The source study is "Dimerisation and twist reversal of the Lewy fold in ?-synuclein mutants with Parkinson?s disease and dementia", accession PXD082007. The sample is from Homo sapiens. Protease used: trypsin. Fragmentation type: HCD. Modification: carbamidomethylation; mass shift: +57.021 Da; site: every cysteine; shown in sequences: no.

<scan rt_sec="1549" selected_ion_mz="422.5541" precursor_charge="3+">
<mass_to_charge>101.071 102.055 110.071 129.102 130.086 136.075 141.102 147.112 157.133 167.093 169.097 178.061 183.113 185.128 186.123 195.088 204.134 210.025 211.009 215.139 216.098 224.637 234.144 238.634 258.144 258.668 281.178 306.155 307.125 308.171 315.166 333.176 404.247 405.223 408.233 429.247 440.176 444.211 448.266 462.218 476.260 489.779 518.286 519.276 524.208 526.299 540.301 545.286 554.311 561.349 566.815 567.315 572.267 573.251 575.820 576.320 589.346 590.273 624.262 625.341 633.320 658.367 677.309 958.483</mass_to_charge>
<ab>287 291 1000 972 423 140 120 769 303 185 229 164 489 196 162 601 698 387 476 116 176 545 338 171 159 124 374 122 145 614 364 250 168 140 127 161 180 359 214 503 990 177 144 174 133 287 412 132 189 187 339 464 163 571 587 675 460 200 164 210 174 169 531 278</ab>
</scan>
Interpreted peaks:
147.112: y1
204.134: y2
333.176: y3
167.093: y3 2+
462.218: y4
590.273: y5
677.309: y6
958.483: y9
308.171: b3
405.223: b4
476.260: b5
238.634: b5 2+
589.346: b6
129.102: y1-H2O
130.086: y1-NH3
186.123: y2-H2O
315.166: y3-H2O
444.211: y4-H2O
572.267: y5-H2O
573.251: y5-NH3
658.367: b7-H2O
448.266: a5
561.349: a6
141.102: internal-PA-CO
157.133: internal-AL-CO
169.097: internal-PA
185.128: internal-AL
195.088: internal-GH
216.098: internal-SQ
306.155: internal-HPA
101.071: Q immonium
102.055: E immonium
110.071: H immonium
Ranked matches:
#1 LGHPALSQEEGK, probability 99%
Formula: C54H88N16O19; Mass error: -0.5 ppm; Explained intensity: 60%; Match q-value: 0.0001; Protein match: Liprin-alpha-4 (PPFIA4, O75335); Position in protein: 713-724